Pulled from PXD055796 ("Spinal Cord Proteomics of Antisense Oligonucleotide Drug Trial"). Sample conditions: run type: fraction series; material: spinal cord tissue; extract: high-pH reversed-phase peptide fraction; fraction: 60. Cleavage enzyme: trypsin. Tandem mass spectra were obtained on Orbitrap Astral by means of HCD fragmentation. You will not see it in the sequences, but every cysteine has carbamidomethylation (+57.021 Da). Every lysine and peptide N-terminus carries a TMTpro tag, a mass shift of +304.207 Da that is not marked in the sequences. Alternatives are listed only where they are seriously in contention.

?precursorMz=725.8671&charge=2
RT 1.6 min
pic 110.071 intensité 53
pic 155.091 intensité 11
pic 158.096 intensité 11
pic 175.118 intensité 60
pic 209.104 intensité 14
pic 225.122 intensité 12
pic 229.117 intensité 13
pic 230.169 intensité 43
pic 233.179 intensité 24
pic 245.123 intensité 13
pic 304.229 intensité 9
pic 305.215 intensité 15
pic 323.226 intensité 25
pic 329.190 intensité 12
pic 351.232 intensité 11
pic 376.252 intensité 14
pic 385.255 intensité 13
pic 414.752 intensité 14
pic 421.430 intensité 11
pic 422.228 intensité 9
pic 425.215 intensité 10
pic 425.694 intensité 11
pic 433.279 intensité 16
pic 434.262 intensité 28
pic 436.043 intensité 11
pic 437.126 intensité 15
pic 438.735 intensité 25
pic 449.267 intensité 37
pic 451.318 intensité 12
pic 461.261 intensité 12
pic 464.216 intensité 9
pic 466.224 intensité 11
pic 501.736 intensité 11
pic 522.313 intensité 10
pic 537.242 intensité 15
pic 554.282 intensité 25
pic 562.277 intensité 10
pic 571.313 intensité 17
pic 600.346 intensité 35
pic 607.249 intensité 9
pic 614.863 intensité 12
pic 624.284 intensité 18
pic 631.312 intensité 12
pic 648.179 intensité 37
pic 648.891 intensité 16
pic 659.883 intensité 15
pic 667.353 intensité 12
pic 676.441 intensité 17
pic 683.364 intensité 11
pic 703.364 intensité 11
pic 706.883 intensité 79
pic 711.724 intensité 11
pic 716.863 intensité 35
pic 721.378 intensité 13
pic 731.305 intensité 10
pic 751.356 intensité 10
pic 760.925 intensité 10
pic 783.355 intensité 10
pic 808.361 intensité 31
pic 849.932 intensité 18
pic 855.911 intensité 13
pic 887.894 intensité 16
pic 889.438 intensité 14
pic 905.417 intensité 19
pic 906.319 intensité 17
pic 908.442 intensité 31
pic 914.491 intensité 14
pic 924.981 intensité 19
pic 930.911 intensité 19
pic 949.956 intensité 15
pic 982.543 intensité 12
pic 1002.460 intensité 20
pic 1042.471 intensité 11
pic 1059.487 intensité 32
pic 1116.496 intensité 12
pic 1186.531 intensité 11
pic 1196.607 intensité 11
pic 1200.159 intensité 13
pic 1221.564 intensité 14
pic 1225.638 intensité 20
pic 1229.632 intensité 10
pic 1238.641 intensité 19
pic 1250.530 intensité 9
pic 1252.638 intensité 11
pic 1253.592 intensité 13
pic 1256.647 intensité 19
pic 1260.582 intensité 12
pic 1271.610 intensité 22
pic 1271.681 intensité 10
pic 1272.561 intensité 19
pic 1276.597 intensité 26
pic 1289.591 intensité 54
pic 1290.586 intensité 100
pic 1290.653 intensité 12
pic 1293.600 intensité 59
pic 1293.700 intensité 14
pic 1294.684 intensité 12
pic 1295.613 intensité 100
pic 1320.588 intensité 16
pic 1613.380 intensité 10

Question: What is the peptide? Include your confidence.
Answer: SGPPPSSGMSSR
Confidence in the match: 99%

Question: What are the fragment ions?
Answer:
* 175.118 = y1
* 245.123 = y2-17
* 305.215 = tag ion
* 449.267 = b2
* 501.736 = y10^2+
* 537.242 = y5
* 607.249 = y6-17
* 624.284 = y6
* 716.863 = precursor-18^2+
* 808.361 = y8
* 905.417 = y9
* 914.491 = b7
* 1002.460 = y10
* 1042.471 = y11-17
* 1059.487 = y11
* 1276.597 = b11